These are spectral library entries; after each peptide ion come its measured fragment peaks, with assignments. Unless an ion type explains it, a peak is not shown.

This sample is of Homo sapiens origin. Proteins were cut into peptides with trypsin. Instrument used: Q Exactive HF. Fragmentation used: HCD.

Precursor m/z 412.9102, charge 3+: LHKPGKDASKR
155.080/28(internal-PG) 175.119/239(y1) 186.122/32(internal-GK) 223.156/223(a2) 231.145/80(y4^2)
251.151/667(b2) 266.161/253(internal-HK) 283.177/122(internal-KPG) 288.660/94(y5^2) 331.213/46(b6^2)
352.707/39(y6^2) 375.216/999(y10^3) 381.219/59(y7^2) 388.722/32(b7^2) 390.245/140(y3)
398.207/41(internal-PGKD) 406.909/36(precursor-18^3) 407.238/43(precursor-17^3) 411.273/50(internal-KPGK) 420.736/41(y8-18^2)
429.744/669(y8^2) 461.283/483(y4) 484.785/101(y9-18^2) 485.280/99(y9-17^2) 493.791/919(y9^2)
562.322/218(y10^2) 576.310/487(y5) 761.425/151(y7) 858.478/621(y8)
Estimated probability: 99%

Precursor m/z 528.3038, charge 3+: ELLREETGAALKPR
129.067/111(internal-GA) 175.119/671(y1) 212.104/165(internal-TGA-18) 215.140/413(a2) 230.116/113(internal-TGA)
243.135/129(b2) 255.148/94(y2-17) 257.181/256(y4^2) 272.172/651(y2) 292.698/377(y5^2)
328.217/224(y6^2) 356.726/206(y7^2) 400.268/847(y3) 407.253/115(y8^2) 455.734/136(b8-18^2)
494.313/111(b4-18) 513.352/999(y4) 522.299/780(precursor-18^3) 584.397/898(y5) 614.348/151(y11^2)
623.356/150(b5-18) 641.366/129(b5) 655.428/262(y6) 670.888/689(y12^2) 712.450/416(y7)
727.432/160(y13^2) 742.410/147(a6) 752.391/159(b6-18) 770.404/422(b6) 871.453/119(b7)
910.465/353(b8-18) 928.474/624(b8) 971.523/103(a9) 981.503/183(b9-18) 999.515/378(b9)
1052.546/118(b10-18) 1070.549/357(b10)
Estimated probability: 99%

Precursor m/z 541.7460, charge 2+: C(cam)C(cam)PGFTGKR
133.043/90(a1) 175.119/84(y1) 293.073/62(a2) 321.068/163(b2) 381.715/147(y7^2)
461.282/24(y4) 461.732/36(y8^2) 608.350/23(y5) 665.372/105(y6) 762.424/999(y7)
922.462/22(y8)
Estimated probability: 99%